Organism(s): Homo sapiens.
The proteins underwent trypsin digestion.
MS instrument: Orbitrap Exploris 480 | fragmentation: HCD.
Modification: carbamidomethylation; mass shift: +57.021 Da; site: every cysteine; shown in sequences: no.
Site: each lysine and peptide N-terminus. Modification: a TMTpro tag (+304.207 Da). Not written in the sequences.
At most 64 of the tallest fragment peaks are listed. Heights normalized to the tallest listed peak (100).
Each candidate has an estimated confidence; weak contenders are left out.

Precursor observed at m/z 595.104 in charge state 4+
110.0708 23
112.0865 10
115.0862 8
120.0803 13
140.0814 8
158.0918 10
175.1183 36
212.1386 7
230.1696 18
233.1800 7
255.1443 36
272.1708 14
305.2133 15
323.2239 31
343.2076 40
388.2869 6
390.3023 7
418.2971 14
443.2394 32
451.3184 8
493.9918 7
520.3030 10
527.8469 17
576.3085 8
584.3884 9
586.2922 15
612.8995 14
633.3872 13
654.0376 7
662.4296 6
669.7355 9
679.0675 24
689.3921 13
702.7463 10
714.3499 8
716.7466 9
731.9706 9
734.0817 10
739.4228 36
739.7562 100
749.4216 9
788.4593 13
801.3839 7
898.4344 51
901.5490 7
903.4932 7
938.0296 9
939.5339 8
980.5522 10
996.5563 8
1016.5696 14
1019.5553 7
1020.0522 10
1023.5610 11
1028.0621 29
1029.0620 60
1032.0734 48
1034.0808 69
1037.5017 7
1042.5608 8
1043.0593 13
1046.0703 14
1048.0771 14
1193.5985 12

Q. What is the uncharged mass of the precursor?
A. (m/z − 1.00728) × 4 = 2376.387 Da.

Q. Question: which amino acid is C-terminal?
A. Arginine, written R.

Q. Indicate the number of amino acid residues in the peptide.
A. Its length is 17 residues.

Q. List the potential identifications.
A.
1) IGFKLGVRPSQGGEAPR 99%

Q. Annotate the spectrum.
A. immonium R-NH3 = 112.0865 | immonium F = 120.0803 | y1-NH3 = 158.0918 | y1 = 175.1183 | y2-NH3 = 255.1443 | y2 = 272.1708 | intact tag = 305.2133 | y3 = 343.2076 | a1 = 390.3023 | b1 = 418.2971 | b8+++ = 493.9918 | b4++ = 527.8469 | b5++ = 584.3884 | y6 = 586.2922 | b6++ = 612.8995 | y16+++ = 654.0376 | b7++ = 662.4296 | b14+++ = 679.0675 | b15+++ = 702.7463 | y7 = 714.3499 | b8-NH3++ = 731.9706 | y8 = 801.3839 | y9 = 898.4344 | y16++ = 980.5522 | y10-NH3 = 1037.5017 | y12-NH3 = 1193.5985

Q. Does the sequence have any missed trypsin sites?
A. 1, namely after K4.